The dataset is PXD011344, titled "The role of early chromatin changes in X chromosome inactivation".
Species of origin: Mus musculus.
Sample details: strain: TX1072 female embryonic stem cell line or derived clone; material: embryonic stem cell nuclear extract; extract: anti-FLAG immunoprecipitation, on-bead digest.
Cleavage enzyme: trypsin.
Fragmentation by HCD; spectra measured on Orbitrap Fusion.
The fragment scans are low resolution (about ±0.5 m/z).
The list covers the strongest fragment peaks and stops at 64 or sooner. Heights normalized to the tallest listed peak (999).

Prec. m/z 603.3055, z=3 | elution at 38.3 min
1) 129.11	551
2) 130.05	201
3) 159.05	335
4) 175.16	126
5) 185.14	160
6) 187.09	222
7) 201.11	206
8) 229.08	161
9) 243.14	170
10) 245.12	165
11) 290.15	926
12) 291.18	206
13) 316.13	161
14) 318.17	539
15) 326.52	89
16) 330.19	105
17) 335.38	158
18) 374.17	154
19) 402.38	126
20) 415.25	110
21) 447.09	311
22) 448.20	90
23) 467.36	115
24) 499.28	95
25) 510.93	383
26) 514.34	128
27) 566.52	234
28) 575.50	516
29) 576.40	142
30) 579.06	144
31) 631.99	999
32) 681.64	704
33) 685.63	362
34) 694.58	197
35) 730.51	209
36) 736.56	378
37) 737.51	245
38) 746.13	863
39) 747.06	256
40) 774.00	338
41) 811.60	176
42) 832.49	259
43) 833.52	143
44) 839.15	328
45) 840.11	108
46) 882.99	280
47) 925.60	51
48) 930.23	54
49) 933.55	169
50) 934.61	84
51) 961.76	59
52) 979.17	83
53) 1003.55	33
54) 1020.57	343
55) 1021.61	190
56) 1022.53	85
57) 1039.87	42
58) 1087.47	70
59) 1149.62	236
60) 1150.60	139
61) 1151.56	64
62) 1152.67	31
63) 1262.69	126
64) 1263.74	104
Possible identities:
* MWEVLESTTQTKAQR (confidence 99%)
Modifications: none; Chemical formula: C77H126N22O26S; Error: +0.7 ppm; Share of listed intensity explained: 58%; Bond coverage: 10 of 14; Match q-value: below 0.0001; Organism: Mus musculus; Neutral mass: 1806.895 Da; Stretches of unproven order: T9-K12, A13-Q14
Interpreted peaks:
* 159.05 = W immonium
* 175.16 = y_1
* 290.15 = a_2
* 318.17 = b_2
* 330.19 = b_5++
* 374.17 = y_3
* 447.09 = b_3
* 448.20 = b_3 iso1
* 467.36 = y_8++
* 510.93 = y_9++
* 566.52 = y_10-H2O++
* 575.50 = y_10++
* 631.99 = y_11++
* 681.64 = y_12++
* 746.13 = y_13++
* 832.49 = y_7
* 833.52 = y_7 iso1
* 839.15 = y_14++
* 933.55 = y_8
* 934.61 = y_8 iso1
* 1003.55 = y_9-NH3
* 1020.57 = y_9
* 1021.61 = y_9 iso1
* 1149.62 = y_10
* 1150.60 = y_10 iso1
* 1262.69 = y_11
* 1263.74 = y_11 iso1